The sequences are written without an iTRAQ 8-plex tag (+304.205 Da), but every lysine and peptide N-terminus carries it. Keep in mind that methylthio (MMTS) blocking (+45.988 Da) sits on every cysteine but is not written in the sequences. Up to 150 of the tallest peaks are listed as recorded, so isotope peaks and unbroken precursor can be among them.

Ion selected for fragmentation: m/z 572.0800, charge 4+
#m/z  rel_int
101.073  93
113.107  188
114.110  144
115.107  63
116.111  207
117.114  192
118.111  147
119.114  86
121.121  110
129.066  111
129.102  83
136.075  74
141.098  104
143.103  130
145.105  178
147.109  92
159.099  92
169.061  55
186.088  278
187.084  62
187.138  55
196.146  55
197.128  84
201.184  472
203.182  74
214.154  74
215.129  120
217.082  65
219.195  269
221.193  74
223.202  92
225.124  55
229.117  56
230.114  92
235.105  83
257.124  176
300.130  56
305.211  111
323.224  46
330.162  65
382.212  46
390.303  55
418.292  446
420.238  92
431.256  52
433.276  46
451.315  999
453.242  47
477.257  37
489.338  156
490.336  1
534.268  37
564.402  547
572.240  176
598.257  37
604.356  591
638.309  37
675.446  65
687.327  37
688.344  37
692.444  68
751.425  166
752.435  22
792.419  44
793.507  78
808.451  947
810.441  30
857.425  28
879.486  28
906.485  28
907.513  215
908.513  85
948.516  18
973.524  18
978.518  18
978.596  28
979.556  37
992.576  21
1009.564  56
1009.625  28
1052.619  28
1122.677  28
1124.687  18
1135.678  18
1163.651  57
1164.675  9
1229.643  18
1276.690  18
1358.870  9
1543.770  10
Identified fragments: 451.32 y1 +K | 564.40 y2 +I | 793.51 y4 +TQ | 1009.56 y6 +TD | 1122.68 y7 +L | 418.29 b1 +L | 489.34 b2 +A | 604.36 b3 +D | 751.43 b4 +F | 808.45 b5 +G | 907.51 b6 +V | 1163.65 b9 +AGQ | 675.45 y3-NH3 | 992.58 y6-NH3 | 390.30 a1 | 129.07 AG internal | 186.09 GQ internal | 217.08 TD internal | 230.11 TQ internal | 257.12 AGQ internal | 330.16 LTD internal | 305.21 tag ion | 113.11 reporter ion | 114.11 reporter ion | 115.11 reporter ion | 116.11 reporter ion | 117.11 reporter ion | 118.11 reporter ion | 119.11 reporter ion | 121.12 reporter ion | 752.44 b4 13C | 908.51 b6 13C
Call: LADFGVAGQLTDTQIK (99%)
Molecular formula: C88[13C]14H169N25[15N]2O31 | Calculated mass: 2284.2888 Da | Precursor mass error: +0.9 ppm | Share of listed intensity explained: 63% | Neutral mass: 2284.291 Da

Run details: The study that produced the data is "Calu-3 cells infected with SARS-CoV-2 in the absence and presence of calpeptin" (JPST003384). Sample origin: Homo sapiens. Conditions of this sample: strain: Calu-3; material: cells. The protease here was trypsin. What were the spectra measured on? TripleTOF 5600.